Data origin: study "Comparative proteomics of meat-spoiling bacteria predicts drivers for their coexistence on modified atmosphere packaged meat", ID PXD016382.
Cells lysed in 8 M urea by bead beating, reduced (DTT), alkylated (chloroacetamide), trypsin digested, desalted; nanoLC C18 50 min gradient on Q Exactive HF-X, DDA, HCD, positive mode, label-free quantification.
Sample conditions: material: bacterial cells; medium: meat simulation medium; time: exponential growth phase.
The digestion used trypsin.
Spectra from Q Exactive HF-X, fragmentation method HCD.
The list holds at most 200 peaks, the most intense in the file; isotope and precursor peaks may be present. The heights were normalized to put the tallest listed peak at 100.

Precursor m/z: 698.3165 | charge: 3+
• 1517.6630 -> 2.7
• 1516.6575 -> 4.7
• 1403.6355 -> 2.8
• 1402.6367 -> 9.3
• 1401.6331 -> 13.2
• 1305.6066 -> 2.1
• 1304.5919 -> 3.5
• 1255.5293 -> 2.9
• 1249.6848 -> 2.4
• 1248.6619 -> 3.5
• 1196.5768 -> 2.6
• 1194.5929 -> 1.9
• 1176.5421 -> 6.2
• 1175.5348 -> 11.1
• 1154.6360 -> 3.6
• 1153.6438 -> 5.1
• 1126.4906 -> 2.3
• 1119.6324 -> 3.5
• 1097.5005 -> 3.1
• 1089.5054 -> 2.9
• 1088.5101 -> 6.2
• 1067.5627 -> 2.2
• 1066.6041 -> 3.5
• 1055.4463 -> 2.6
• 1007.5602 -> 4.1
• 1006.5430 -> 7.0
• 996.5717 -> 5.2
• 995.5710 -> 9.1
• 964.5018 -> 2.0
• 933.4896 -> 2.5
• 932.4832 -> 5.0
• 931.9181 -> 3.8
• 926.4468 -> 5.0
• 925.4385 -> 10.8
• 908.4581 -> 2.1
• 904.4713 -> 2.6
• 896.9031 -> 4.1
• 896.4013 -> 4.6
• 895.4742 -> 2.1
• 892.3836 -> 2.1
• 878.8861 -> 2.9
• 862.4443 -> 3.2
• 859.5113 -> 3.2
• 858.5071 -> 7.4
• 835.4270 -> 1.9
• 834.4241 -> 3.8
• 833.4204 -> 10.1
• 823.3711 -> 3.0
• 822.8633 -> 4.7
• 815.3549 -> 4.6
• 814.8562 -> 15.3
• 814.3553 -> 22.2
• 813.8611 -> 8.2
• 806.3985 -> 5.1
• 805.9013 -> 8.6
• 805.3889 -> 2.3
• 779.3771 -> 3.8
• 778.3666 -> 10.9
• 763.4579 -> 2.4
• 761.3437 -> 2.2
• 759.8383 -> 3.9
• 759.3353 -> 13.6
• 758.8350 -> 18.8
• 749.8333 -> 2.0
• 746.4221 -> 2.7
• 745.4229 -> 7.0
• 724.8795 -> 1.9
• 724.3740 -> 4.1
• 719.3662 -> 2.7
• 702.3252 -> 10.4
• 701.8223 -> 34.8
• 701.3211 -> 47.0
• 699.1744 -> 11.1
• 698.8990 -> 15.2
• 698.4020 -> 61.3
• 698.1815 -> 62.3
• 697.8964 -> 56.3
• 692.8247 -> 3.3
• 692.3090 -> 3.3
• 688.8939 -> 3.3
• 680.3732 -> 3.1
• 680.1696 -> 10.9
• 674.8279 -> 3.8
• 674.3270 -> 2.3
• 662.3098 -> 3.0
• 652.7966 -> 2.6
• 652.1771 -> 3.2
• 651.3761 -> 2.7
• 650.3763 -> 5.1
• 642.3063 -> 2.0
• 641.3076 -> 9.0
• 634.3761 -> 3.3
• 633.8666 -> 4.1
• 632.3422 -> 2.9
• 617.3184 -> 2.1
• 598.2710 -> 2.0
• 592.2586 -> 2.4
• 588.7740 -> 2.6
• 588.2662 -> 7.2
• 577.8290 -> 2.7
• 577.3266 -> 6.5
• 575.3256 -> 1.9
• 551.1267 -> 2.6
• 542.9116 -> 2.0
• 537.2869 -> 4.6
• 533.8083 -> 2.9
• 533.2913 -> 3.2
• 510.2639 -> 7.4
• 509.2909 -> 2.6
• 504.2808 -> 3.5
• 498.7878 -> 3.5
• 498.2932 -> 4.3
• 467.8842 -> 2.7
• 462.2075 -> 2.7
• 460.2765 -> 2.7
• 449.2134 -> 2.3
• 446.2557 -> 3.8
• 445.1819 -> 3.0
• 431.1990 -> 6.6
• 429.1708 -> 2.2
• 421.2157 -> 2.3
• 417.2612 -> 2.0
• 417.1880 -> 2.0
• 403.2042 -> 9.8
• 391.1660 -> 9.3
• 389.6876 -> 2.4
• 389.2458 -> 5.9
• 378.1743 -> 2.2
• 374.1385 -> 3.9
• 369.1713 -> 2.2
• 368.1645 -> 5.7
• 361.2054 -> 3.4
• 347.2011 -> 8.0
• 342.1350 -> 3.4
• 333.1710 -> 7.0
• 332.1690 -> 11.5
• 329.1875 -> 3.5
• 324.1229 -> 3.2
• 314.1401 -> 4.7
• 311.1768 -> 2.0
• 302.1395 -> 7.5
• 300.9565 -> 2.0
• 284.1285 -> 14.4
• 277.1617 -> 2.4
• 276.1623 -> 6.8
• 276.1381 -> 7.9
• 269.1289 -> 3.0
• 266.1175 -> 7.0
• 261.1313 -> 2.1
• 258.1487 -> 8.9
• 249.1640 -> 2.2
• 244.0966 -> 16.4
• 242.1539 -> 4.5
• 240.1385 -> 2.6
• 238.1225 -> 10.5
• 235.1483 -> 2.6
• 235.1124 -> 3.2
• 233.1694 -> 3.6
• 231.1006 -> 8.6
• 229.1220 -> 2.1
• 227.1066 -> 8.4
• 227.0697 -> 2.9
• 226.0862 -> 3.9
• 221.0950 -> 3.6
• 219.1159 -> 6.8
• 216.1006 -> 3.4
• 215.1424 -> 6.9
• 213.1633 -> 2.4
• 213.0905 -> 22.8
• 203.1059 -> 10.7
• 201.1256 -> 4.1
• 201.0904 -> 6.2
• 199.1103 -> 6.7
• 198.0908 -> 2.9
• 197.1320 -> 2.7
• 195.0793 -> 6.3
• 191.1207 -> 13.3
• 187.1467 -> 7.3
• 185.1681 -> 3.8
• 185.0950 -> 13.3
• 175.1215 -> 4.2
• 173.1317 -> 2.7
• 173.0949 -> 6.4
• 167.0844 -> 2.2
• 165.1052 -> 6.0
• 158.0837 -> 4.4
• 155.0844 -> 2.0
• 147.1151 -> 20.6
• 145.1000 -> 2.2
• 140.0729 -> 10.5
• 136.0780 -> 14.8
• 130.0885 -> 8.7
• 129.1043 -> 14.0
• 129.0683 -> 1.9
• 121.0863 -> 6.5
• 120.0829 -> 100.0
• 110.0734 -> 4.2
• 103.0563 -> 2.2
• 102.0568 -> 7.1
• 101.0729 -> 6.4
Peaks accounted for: 120.08 F immonium, 701.32 y11++, 701.82 y11++ iso1, 213.09 b2-H2O+, 814.36 y13-NH3++, 147.12 y1+, 758.84 y12++, 244.10 int QD, 814.86 y13-NH3++ iso1, 136.08 Y immonium, 284.13 b3-H2O+, 129.10 y1-H2O+, 759.34 y12++ iso1, 191.12 int AF-CO, 1401.63 y11+, 1175.53 y9+, 778.37 y6+, 925.44 y7+, 203.11 a2+, 702.33 y11++ iso2, 391.17 int FQD, 1402.64 y11+ iso1, 641.31 y5+, 258.15 y2-H2O+, 130.09 y1-NH3+, 231.10 b2+, 227.11 int PE, 813.86 y13-H2O++, 347.20 y3+, 276.14 int FQ, 302.14 b3+, 510.26 y4+, 588.27 y9++, 102.06 a1+, 219.12 int AF, 276.16 y2+, 199.11 int PE-CO, 431.20 b4-H2O+, 121.09 F immonium iso1, 101.07 Q immonium, 173.09 int TA, 1176.54 y9+ iso1, 201.09 int AE, 1088.51 y8+, 926.45 y7+ iso1, 314.14 int PES, 1516.66 y12+, 822.86 y13++, 896.40 y14++, 815.35 y13-NH3++ iso2, 110.07 H immonium, 896.90 y14++ iso1, 759.84 y12++ iso2, 931.92 y15++, 779.38 y6+ iso1, 329.19 y3-H2O+, 1304.59 y10+, 216.10 int QD-CO, 342.14 int DPE, 692.31 parent-H2O+++, 324.12 int DPE-H2O, 235.11 int YA, 823.37 y13++ iso1, 1089.51 y8+ iso1, 1403.64 y11+ iso2, 1517.66 y12+ iso1, 462.21 int AFQD, 652.80 y10++, 389.69 y6++, 449.21 b4+, 421.22 a4+, 145.10 int TA-CO, 429.17 int DPES, 761.34 y6-NH3+, 1305.61 y10+ iso1, 155.08 int TA-H2O, 749.83 y12-H2O++, 642.31 y5+ iso1
Best hit: ETAFQDPESYFHMYAEK
Confidence: near certain
Not ruled out: n/a
Mods: none; Calculated mass: 2091.8884 Da; Precursor error: +18.7 ppm; Bonds covered: 15 of 16; Protein match: Pantothenate kinase (coaA, A0A1D2KVT5); Location: 238-254; Order not fixed by the main ion series: E1-T2